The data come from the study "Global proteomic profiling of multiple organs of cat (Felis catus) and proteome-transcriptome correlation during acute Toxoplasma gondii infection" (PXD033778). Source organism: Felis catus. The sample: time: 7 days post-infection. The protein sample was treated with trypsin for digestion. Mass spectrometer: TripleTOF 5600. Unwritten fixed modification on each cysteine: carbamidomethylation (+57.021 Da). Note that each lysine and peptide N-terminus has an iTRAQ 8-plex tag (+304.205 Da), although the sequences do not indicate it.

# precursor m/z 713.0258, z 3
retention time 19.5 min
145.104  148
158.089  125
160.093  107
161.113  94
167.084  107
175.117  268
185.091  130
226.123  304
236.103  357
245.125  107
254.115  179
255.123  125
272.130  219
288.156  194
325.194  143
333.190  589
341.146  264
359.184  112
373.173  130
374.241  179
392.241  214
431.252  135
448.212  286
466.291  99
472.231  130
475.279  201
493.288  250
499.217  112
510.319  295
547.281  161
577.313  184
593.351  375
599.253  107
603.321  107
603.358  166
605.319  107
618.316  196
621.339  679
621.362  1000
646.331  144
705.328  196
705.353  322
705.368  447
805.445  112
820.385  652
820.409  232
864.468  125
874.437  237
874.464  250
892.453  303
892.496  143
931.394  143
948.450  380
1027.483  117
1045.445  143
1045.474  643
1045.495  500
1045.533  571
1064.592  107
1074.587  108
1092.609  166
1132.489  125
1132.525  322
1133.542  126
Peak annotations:
y(1) +R	175.117
y(3) +AS	333.190
y(4) +D	448.212
y(5) +V	547.281
y(6) +A	618.316
y(7) +S	705.353
y(8) +D	820.385
y(9) +Q	948.450
y(10) +P	1045.495
y(11) +S	1132.525
b(1) +S	392.241
b(2) +T	493.288
b(3) +Q	621.362
b(5) +PS	805.445
b(6) +S	892.453
y(2)-NH3	245.125
y(9)-NH3	931.394
y(10)-H2O	1027.483
b(2)-H2O	475.279
b(6)-H2O	874.464
b(8)-H2O	1074.587
a(3)	593.351
a(6)	864.468
int(PS)	185.091
int(SSL)	288.156
int(PQD)	341.146
int(DSAV)	373.173
int(PQDSA)	499.217
Best match: STQPSSLSPQDSAVDASR
Est. probability: 99%
Precursor error: -2.1 ppm | Intensity explained: 51% | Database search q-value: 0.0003 | From protein: Cordon-bleu ubiquitin-like domain-containing protein (COBLL1, A0ABI7ZK83) | Observed mass: 2136.056 Da | Order not shown by the fragments: P4-S5, A16-S17